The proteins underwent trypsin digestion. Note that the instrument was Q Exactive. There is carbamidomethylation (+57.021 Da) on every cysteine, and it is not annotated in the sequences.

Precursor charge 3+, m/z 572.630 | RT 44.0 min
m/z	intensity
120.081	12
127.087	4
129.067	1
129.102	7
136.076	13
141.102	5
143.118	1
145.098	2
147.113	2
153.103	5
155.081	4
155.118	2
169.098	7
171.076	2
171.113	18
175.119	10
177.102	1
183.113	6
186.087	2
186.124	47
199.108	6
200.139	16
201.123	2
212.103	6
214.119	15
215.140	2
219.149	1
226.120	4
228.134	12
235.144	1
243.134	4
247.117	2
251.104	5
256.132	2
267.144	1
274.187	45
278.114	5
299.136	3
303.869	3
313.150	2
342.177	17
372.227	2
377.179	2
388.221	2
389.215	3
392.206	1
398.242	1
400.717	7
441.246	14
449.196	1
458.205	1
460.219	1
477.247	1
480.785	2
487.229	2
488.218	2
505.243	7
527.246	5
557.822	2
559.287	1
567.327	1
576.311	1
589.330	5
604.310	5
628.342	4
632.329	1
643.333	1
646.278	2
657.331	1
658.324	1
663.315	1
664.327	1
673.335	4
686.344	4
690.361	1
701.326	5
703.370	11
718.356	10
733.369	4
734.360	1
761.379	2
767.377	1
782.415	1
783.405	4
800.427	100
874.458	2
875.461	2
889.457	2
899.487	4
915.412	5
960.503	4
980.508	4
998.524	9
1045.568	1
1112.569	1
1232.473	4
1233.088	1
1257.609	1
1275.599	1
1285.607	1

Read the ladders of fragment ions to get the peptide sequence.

Precursor record: m/z 572.630 | charge 3+ | neutral mass 1714.868 Da.

The y ions, taken from the C-terminus, build up from water plus a proton (19.018):
y1 175.119: +156.101 = R
y2 274.187: +99.068 = V
y3 389.215: +115.028 = D
y5 589.330: +200.115 = a gap that fits L/I + S, or T + V (order open)
y6 703.370: +114.040 = N
y7 800.427: +97.057 = P
y9 998.524: +198.097 = a gap that fits P + T (order open)
y10 1112.569: +114.045 = N
From the final y ion to the full peptide (MH+): 603.31 = a gap that this step does not resolve

The b ions, taken from the N-terminus, build up from a proton (1.007):
b2 214.119: +213.112 = a gap that fits G + R, or N + V (order open)
b3 342.177: +128.058 = Q
b4 441.246: +99.069 = V
b5 604.310: +163.064 = Y
b6 718.356: +114.046 = N

Sequence with mass gaps: [gap 213.112]QVYN[gap 198.097]PN[gap 200.115]DVR.

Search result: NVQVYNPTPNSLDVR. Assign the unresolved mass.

NV accounts for the 213.112 gap (calc. 213.111).
PT accounts for the 198.097 gap (calc. 198.100).
SL accounts for the 200.115 gap (calc. 200.116).
Peptide mass: 1714.864 Da (calculated).

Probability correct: 0.99
Assignments:
| m/z | ion |
|---|---|
| 800.427 | y7 |
| 186.124 | a2 |
| 274.187 | y2 |
| 171.113 | int. PT-CO |
| 342.177 | b3 |
| 200.139 | int. VQ-CO |
| 214.119 | b2 |
| 441.246 | b4 |
| 136.076 | imm(Y) |
| 228.134 | int. VQ |
| 703.370 | y6 |
| 718.356 | b6 |
| 175.119 | y1 |
| 998.524 | y9 |
| 505.243 | int. QVYN |
| 400.717 | y7²⁺ |
| 183.113 | int. SL-H2O |
| 212.103 | int. NP |
| 199.108 | int. PT |
| 701.326 | b6-NH3 |
| 604.310 | b5 |
| 589.330 | y5 |
| 527.246 | int. PNSLD |
| 278.114 | int. YN |
| 783.405 | y7-NH3 |
| 980.508 | y9-H2O |
| 686.344 | y6-NH3 |
| 389.215 | y3 |
| 299.136 | int. PNS |
| 201.123 | int. SL |
| 377.179 | int. VYN |
| 313.150 | int. NPT |
| 690.361 | a6 |
| 782.415 | y7-H2O |
| 1112.569 | y10 |
| 576.311 | a5 |
| 392.206 | y7-NH3²⁺ |